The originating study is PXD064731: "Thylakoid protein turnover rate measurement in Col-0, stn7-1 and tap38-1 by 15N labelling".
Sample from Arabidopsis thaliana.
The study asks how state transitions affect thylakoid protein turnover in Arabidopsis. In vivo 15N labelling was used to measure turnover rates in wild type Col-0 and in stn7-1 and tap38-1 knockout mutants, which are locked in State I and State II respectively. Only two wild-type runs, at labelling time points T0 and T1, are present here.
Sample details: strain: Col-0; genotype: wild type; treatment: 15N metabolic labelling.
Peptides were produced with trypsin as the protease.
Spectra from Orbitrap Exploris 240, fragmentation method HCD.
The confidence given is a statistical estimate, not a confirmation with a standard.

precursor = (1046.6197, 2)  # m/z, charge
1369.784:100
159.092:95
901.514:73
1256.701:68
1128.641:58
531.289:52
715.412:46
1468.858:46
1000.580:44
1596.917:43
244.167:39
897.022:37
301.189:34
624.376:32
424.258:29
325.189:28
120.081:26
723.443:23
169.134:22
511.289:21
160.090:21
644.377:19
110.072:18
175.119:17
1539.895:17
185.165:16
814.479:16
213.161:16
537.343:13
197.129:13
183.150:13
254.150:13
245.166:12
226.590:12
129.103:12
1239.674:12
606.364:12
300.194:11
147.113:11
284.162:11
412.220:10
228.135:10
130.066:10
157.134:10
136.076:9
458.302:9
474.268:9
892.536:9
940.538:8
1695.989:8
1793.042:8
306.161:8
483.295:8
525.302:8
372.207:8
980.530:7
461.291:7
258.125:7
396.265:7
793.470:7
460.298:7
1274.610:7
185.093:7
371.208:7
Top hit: VLSPVGAVLQQVSVAIGGLER
Conf.: 99%
Other contenders: none found
Formula: C93H162N26O28
Theoretical neutral mass: 2091.2052 Da
Share of listed intensity explained: 67%
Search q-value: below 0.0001
Observed mass: 2091.225 Da
Order not shown by the fragments: V1-L2, G18-E20
Assigned peaks: int. PV-CO 169.134; y1 175.119; int. SP 185.093; a2 185.165; int. PV 197.129; b2 213.161; int. QV 228.135; int. PVG 254.150; int. SPV 284.162; b3 300.194; int. PVGA 325.189; int. PVGAV 424.258; y4 474.268; y5 531.289; int. PVGAVL 537.343; b7-H2O 606.364; b7 624.376; y6 644.377; y7 715.412; b8 723.443; y8 814.479; y18(2+) 897.022; y9 901.514; y19(2+) 940.538; y10 1000.580; y11 1128.641; y12-NH3 1239.674; y12 1256.701; y13 1369.784; y14 1468.858; y15 1539.895; y16 1596.917; y17 1695.989; y18 1793.042